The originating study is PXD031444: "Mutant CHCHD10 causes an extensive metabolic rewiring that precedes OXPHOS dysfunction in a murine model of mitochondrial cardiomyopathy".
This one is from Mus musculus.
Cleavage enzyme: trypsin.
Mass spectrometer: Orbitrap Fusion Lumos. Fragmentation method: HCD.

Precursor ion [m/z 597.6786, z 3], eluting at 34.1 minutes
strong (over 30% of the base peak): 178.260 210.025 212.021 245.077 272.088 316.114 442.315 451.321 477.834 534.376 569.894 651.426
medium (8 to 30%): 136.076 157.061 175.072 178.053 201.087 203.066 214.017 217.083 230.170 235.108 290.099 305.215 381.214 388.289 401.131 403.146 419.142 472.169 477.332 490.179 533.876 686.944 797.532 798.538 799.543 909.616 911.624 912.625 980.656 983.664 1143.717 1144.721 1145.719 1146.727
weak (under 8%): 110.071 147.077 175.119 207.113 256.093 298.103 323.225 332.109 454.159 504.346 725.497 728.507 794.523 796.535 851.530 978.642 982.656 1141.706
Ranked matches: {"SSDEAYAIAK[TMTpro]K[TMTpro]": "99%"}
Chemical formula: C67[13C]14H133N15[15N]4O25 | Precursor error: +3.8 ppm | Bonds covered: 9 of 10 | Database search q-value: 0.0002 | Source protein: Succinate--CoA ligase [ADP-forming] subunit beta, mitochondrial (Sucla2, Q9Z2I9) | Organism: Mus musculus | Stretches of unproven order: none
Explained peaks:
* 451.321 = y1
* 442.315 = y2^2
* 477.834 = y3^2
* 534.376 = y4^2
* 569.894 = y5^2
* 651.426 = y6^2
* 686.944 = y7^2
* 175.072 = b2
* 290.099 = b3
* 419.142 = b4
* 490.179 = b5
* 157.061 = b2-H2O
* 272.088 = b3-H2O
* 401.131 = b4-H2O
* 472.169 = b5-H2O
* 147.077 = a2
* 201.087 = internal EA
* 203.066 = internal SD
* 207.113 = internal AY-CO
* 217.083 = internal DE-CO
* 235.108 = internal AY
* 245.077 = internal DE
* 298.103 = internal DEA-H2O
* 316.114 = internal DEA
* 332.109 = internal SDE
* 403.146 = internal SDEA
* 504.346 = internal AK[TMTpro]
* 136.076 = imm(Y)
* 305.215 = intact tag